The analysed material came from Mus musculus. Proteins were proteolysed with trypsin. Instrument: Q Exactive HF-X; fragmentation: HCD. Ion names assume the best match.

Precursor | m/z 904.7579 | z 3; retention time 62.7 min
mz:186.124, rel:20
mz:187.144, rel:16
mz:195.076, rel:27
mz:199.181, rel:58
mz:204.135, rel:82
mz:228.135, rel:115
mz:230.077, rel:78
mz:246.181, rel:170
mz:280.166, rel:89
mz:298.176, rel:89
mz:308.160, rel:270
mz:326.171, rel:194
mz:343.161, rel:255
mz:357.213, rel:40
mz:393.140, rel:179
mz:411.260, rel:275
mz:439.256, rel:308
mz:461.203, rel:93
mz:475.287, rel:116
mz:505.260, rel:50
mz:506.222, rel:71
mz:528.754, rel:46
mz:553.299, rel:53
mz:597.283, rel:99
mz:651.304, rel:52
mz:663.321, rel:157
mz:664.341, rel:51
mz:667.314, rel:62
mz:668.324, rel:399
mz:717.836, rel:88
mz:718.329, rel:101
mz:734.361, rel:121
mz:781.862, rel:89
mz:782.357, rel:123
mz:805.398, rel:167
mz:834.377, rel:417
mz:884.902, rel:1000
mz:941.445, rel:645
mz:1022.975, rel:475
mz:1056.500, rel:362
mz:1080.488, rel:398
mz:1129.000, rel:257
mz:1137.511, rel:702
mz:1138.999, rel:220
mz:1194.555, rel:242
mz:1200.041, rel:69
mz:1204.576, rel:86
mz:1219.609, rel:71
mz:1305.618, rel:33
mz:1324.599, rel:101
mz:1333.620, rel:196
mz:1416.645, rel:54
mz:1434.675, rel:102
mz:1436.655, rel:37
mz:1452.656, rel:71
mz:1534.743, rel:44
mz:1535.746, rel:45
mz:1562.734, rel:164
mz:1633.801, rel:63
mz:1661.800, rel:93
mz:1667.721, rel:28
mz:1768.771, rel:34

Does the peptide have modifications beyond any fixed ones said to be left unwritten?
Yes, the peptide bears cyclisation to pyroglutamate on the N-terminus.

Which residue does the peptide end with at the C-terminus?
That is arginine (R).

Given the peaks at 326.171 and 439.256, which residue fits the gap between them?
Peak-to-peak difference 113.085; matches leucine or isoleucine (L/I), residue mass 113.084.

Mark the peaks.
b2-H2O 195.076
int IN 228.135
int ND 230.077
a3 298.176
b3-H2O 308.160
b3 326.171
int IND 343.161
int NDY 393.140
a4 411.260
b4 439.256
y4 505.260
int INDY 506.222
y10^2+ 528.754
b5 553.299
y11^2+ 597.283
b6-NH3 651.304
y6 663.321
b6 668.324
y7 734.361
y14-H2O^2+ 781.862
y14-H2O^2+ M+1 782.357
y8 805.398
y15^2+ 834.377
y16^2+ 884.902
y17^2+ 941.445
y18^2+ 1022.975
y10 1056.500
y19^2+ 1080.488
y20-NH3^2+ 1129.000
y20^2+ 1137.511
y12 1324.599
y13 1452.656

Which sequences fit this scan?
[Gln->pyro-Glu]-QTIINDYITSQQMHHNAASAMAQR
Posterior probability: 99%

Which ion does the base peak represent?
The peak at m/z 884.902 is y16^2+: the last 16 residues (TSQQMHHNAASAMAQR), charge 2+.

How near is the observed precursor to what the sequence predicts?
Expected m/z 904.7587; deviation -0.9 ppm.